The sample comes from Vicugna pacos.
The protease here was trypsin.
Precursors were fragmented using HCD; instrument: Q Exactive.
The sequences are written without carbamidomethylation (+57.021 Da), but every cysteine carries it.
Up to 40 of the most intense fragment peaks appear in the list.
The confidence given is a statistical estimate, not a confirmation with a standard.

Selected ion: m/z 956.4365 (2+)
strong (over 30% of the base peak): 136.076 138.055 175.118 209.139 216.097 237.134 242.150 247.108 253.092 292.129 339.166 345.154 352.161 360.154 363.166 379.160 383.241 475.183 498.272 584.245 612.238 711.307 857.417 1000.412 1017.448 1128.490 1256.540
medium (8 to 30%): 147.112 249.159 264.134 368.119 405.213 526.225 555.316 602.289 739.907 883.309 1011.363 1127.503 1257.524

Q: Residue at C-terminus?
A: K, that is, lysine.

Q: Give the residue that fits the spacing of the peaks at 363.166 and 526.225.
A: The gap amounts to 163.059; the matching residue is tyrosine (Y) at residue mass 163.063.

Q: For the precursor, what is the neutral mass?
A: That works out to 1910.858 Da: (m/z − 1.00728) × 2.

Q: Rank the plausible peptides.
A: FSQYLQQCPFDDHVK, probability 0.99

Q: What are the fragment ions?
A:
y7	857.417
b3-H2O	345.154
y3	383.241
internal-PFDDH	612.238
internal-SQ	216.097
imm(Y)	136.076
internal-HV	237.134
b3	363.166
y9-NH3	1128.490
internal-PFDD	475.183
y4	498.272
internal-SQY	379.160
y10-NH3	1256.540
internal-PFDDHV	711.307
internal-HV-CO	209.139
internal-DH	253.092
internal-LQ	242.150
internal-PFD	360.154
y8-NH3	1000.412
internal-QY	292.129
internal-DHV	352.161
y8	1017.448
internal-QYL	405.213
y1	147.112
internal-QY-CO	264.134
b4	526.225
internal-DDH	368.119
y9-H2O	1127.503

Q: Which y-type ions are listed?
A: y1, y3, y4, y7 and y8.